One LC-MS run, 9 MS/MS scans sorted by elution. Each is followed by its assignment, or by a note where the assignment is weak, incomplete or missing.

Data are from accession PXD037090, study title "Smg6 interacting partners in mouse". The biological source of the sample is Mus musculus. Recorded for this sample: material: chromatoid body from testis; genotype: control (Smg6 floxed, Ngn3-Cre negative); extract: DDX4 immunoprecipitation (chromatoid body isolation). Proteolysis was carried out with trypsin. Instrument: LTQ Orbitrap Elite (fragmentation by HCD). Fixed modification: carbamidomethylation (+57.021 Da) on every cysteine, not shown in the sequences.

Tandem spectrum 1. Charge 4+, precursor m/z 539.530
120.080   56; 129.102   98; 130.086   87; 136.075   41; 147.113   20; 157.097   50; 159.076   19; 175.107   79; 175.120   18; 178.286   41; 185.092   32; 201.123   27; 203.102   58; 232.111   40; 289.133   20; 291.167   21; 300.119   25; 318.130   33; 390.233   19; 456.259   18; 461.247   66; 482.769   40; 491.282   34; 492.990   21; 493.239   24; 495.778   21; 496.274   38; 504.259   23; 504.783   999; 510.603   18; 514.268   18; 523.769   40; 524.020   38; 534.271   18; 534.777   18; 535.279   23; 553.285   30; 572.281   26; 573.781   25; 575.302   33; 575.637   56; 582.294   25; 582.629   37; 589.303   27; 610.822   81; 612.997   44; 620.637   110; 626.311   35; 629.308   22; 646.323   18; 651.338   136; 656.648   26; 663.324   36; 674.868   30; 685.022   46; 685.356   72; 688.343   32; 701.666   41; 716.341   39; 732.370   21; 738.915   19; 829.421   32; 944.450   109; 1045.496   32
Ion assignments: 175.107 a2, 175.120 y1, 185.092 b2-18, 201.123 LS internal, 203.102 b2, 289.133 CK internal, 300.119 b3-18, 318.130 b3, 456.259 y8^2+, 495.778 y9-18^2+, 496.274 y9-17^2+, 504.259 SCKK internal, 504.783 y9^2+, 534.777 prec-18^4+, 553.285 y10-18^2+, 573.781 b10^2+, 575.302 y15^3+, 575.637 y15^3+ isotope, 610.822 y11^2+, 612.997 y16^3+, 651.338 y17^3+, 674.868 y12^2+, 685.022 y18^3+, 685.356 y18^3+ isotope, 738.915 y13^2+
Rank 1: TTDLSCKKPDPPRTPSTPR isolated at M+1 (99%)
Theoretical neutral mass: 2153.0899 Da

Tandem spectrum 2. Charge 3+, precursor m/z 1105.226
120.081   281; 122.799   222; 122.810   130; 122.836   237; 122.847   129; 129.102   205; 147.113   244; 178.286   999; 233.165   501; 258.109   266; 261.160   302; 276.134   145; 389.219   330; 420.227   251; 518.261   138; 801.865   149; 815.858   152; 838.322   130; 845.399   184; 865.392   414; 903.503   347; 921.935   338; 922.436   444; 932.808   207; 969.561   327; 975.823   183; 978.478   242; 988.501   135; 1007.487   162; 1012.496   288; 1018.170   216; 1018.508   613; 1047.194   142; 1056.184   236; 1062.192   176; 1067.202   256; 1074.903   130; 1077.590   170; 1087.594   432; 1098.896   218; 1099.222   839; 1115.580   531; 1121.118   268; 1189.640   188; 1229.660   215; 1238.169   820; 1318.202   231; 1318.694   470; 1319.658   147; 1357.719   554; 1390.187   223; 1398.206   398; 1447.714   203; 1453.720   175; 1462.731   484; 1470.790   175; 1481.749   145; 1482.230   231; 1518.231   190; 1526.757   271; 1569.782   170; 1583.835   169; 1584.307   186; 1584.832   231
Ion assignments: 120.081 Imm-F, 129.102 y1-18, 147.113 y1, 233.165 a2, 258.109 QE internal, 261.160 b2, 276.134 FQ internal, 389.219 b3, 420.227 y3, 518.261 b4, 815.858 b13^2+, 838.322 b6, 865.392 b14^2+, 903.503 y7, 921.935 b15^2+, 922.436 b15^2+ isotope, 969.561 y17^2+, 978.478 b16^2+, 1018.170 y26^3+, 1018.508 y26^3+ isotope, 1067.202 y27^3+, 1077.590 y19^2+, 1098.896 prec-18^3+, 1099.222 prec-17^3+, 1115.580 y9, 1121.118 y20^2+, 1189.640 y21^2+, 1229.660 y22-17^2+, 1238.169 y22^2+, 1318.202 y23^2+, 1318.694 y23^2+ isotope, 1357.719 y12, 1398.206 y24^2+, 1453.720 y25-18^2+, 1462.731 y25^2+, 1470.790 y13, 1518.231 b26-18^2+, 1526.757 y26^2+
Rank 1: LFQECCPHSTDRVVLIGGKPDRVVECIK isolated at M+1 (99%)
Theoretical neutral mass: 3311.6577 Da

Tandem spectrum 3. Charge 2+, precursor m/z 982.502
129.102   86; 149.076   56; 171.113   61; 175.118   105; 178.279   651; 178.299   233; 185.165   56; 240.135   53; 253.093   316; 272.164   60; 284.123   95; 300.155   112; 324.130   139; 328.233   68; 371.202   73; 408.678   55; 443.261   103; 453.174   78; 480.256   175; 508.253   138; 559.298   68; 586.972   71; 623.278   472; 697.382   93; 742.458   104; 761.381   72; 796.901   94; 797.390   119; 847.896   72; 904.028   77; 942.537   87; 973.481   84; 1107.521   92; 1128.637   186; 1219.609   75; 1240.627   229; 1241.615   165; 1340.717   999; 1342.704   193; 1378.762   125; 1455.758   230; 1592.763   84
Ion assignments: 171.113 b2, 175.118 y1, 253.093 HD internal, 272.164 a3, 300.155 b3, 324.130 AHD internal, 453.174 EAHD internal, 480.256 a5, 508.253 b5, 623.278 b6, 742.458 y7, 796.901 y15^2+, 942.537 y9, 973.481 prec-17^2+, 1128.637 y11, 1340.717 y13
Rank 1: VAEAHDPDSVAEVLVGQAR isolated at M+1 (99%)
Theoretical neutral mass: 1961.9807 Da

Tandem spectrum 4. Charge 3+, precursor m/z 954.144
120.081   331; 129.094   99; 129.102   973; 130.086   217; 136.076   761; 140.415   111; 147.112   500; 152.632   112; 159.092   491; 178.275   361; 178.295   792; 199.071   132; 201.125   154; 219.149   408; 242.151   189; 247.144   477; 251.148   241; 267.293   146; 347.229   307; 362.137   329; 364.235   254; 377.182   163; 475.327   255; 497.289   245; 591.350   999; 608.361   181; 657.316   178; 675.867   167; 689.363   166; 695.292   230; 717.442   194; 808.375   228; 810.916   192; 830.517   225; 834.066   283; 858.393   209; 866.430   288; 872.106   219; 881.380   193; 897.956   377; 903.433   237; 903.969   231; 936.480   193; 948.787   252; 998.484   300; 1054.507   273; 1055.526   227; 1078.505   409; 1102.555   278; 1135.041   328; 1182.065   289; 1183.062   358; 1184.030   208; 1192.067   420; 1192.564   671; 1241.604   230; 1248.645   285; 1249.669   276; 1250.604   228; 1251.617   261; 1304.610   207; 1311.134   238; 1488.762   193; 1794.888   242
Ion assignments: 120.081 Imm-F, 129.102 y1-18, 130.086 y1-17, 147.112 y1, 159.092 Imm-W, 219.149 a2, 247.144 b2, 347.229 y3, 377.182 b6-18^2+, 475.327 y4, 497.289 b4, 657.316 b5, 717.442 y6, 834.066 y21^3+, 858.393 b7, 1054.507 b9, 1182.065 y20^2+, 1184.030 b20-18^2+, 1241.604 y21-18^2+, 1248.645 y10, 1250.604 y21^2+
Rank 1: FVIHCNSPVWGADKCEELLEKTVK isolated at M+1 (90%)
Theoretical neutral mass: 2858.4095 Da

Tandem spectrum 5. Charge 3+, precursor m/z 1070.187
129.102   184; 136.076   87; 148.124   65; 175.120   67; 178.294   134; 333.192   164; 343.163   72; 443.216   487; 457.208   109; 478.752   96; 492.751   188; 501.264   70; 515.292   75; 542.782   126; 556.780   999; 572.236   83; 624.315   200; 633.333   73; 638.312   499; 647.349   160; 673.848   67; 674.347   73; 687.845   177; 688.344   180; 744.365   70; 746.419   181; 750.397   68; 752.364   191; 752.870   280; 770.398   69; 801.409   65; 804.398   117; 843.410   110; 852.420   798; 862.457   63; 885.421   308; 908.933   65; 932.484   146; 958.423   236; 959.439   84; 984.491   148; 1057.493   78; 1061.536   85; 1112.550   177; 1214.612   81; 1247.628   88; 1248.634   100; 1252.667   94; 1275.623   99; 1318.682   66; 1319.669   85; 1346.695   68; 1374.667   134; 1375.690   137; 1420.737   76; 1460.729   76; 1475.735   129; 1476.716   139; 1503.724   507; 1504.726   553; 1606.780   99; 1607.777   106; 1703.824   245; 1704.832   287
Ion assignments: 129.102 y1-18, 136.076 Imm-Y, 333.192 y2, 343.163 DVQ internal, 443.216 b7^2+, 457.208 PPFD internal, 492.751 b8^2+, 556.780 b9^2+, 572.236 PPFDD internal, 624.315 y11^2+, 633.333 b5, 638.312 b10^2+, 647.349 y5, 687.845 b11^2+, 688.344 b11^2+ isotope, 746.419 y6, 752.364 b12^2+, 752.870 b12^2+ isotope, 770.398 b6, 843.410 y15-18^2+, 852.420 y15^2+, 885.421 b7, 932.484 y8, 984.491 b8, 1112.550 b9, 1247.628 y11, 1248.634 y11 isotope, 1275.623 b10, 1346.695 a11, 1374.667 b11, 1475.735 a12, 1503.724 b12, 1504.726 b12 isotope, 1606.780 y14, 1607.777 y14 isotope, 1703.824 y15, 1704.832 y15 isotope
Rank 1: LRESFHDVQYVEPPFDDSIADVGKEWK isolated at M+2 (99%)
Theoretical neutral mass: 3205.5356 Da

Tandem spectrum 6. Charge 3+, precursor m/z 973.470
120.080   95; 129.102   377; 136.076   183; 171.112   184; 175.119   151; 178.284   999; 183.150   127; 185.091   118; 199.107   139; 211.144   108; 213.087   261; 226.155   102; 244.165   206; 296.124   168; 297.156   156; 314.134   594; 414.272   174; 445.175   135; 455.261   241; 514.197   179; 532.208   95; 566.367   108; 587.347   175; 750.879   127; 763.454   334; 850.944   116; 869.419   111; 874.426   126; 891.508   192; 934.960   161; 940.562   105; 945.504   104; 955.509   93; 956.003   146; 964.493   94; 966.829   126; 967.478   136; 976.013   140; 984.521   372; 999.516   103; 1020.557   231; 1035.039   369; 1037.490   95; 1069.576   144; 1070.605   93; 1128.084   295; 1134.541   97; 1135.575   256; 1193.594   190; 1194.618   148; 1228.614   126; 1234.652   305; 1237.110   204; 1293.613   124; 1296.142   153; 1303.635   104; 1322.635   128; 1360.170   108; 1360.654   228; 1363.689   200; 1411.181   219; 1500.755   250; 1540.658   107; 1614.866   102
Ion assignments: 171.112 a2, 175.119 y1, 183.150 PL-28 internal, 199.107 b2, 211.144 PL internal, 296.124 b3-18, 314.134 b3, 445.175 b4, 514.197 b5-18, 532.208 b5, 750.879 y12^2+, 763.454 y6, 850.944 y14^2+, 891.508 y7, 956.003 y16^2+, 967.478 prec-17^3+, 976.013 y17-17^2+, 984.521 y17^2+, 1020.557 y8, 1035.039 y18^2+, 1128.084 y19^2+, 1135.575 y9, 1193.594 y20^2+, 1228.614 y21-17^2+, 1234.652 y10, 1237.110 y21^2+, 1293.613 y22-18^2+, 1360.170 y23^2+, 1363.689 y11, 1500.755 y12
Rank 1: PTDMSMWTGPLSLHEVDEQPQHLLR isolated at M+1 (99%)
Theoretical neutral mass: 2916.3898 Da

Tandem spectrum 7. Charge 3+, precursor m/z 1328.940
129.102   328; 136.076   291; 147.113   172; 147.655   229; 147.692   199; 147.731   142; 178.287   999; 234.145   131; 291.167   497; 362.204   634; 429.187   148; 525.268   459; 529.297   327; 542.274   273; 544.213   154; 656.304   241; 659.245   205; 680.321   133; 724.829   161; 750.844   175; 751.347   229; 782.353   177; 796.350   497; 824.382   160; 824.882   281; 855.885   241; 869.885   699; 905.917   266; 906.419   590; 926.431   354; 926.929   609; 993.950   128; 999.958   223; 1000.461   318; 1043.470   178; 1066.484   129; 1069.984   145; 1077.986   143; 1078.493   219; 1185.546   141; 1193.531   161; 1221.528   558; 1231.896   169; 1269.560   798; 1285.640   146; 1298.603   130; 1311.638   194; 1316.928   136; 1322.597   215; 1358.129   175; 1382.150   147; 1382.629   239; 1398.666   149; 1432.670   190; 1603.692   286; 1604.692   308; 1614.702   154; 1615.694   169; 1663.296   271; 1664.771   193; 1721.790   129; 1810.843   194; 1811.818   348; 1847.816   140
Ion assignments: 129.102 y1-18, 136.076 Imm-Y, 147.113 y1, 234.145 y2, 291.167 y3, 362.204 y4, 429.187 b3, 525.268 y5, 542.274 PVGCK internal, 544.213 b4, 656.304 y6, 659.245 b5, 796.350 b13^2+, 869.885 b14^2+, 905.917 y16^2+, 906.419 y16^2+ isotope, 926.431 b15^2+, 926.929 b15^2+ isotope, 999.958 b16^2+, 1000.461 b16^2+ isotope, 1043.470 y9, 1066.484 y19^2+, 1077.986 b18-18^2+, 1078.493 b18-17^2+, 1185.546 y31^3+, 1193.531 a10, 1221.528 b10, 1269.560 y11, 1322.597 prec-17^3+, 1614.702 y14, 1615.694 y14 isotope, 1810.843 y16
Rank 1: YQHDDGRVSYPLCFIFSSPVGCKPEQQMMYAGSK isolated at M+2 (99%)
Theoretical neutral mass: 3981.7947 Da

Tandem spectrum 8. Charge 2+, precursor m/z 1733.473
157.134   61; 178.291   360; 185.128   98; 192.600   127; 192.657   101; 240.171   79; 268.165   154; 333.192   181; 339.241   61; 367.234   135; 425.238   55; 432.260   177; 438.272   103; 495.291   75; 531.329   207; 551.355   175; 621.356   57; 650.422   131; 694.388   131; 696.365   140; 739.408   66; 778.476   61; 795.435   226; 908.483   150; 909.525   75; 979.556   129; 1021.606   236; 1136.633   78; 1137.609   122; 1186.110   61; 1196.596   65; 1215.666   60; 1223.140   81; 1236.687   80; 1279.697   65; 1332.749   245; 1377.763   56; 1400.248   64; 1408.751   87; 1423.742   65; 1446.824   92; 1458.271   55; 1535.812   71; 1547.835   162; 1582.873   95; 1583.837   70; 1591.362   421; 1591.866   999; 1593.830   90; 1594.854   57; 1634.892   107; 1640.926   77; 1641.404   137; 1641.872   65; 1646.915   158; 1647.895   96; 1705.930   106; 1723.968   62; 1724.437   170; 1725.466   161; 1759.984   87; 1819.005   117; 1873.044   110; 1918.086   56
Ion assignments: 157.134 a2, 185.128 b2, 268.165 PGI internal, 333.192 y2, 367.234 IVPG internal, 425.238 PVDI internal, 432.260 y3, 438.272 b5, 495.291 PGIVQ internal, 531.329 y4, 551.355 b6, 650.422 b7, 694.388 y5, 778.476 b8, 795.435 y6, 979.556 b10, 1021.606 y8, 1136.633 y9, 1332.749 y11, 1377.763 b26-17^2+, 1547.835 y13, 1582.873 y28-17^2+, 1591.362 y28^2+, 1591.866 y28^2+ isotope, 1640.926 y29^2+, 1646.915 y14, 1705.930 b16, 1723.968 prec-18^2+, 1724.437 prec-17^2+, 1759.984 y15, 1819.005 b17, 1918.086 b18
Rank 1: AIVPGIVQNSPDCKIIIVTNPVDILTYVVWK isolated at M+1 (98%)
Theoretical neutral mass: 3463.9153 Da

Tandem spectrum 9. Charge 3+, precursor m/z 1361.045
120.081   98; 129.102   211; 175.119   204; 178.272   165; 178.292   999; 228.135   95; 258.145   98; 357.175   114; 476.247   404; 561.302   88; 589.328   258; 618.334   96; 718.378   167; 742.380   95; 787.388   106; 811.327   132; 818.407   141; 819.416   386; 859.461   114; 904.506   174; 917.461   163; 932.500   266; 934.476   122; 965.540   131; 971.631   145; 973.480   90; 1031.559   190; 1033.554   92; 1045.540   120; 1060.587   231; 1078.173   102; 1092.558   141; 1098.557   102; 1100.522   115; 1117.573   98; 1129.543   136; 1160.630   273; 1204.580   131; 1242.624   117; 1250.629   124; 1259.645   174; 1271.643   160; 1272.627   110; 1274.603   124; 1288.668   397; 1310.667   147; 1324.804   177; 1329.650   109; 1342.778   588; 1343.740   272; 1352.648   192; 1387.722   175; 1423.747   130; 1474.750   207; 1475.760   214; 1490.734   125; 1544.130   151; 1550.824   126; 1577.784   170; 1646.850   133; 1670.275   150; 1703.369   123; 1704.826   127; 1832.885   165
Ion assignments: 120.081 Imm-F, 129.102 y1-18, 258.145 y2-17, 357.175 LDQ internal, 476.247 y4, 589.328 y5, 718.378 y6, 819.416 y7, 904.506 b8, 932.500 y8, 1031.559 y9, 1060.587 b10, 1160.630 y10, 1271.643 y11-17, 1288.668 y11, 1387.722 y12, 1474.750 y13, 1475.760 y13 isotope, 1832.885 y17
Rank 1: VKELFSSLGVVYNILELDQVDDGASVQEVLTEISNQK isolated at M+2 (65%); VKELFSSLGVVYN[Deamidated]ILELDQVDDGASVQEVLTEISNQK isolated at M+1 (25%)
A deamidated peptide is hard to tell from a heavier isotope of the unmodified one.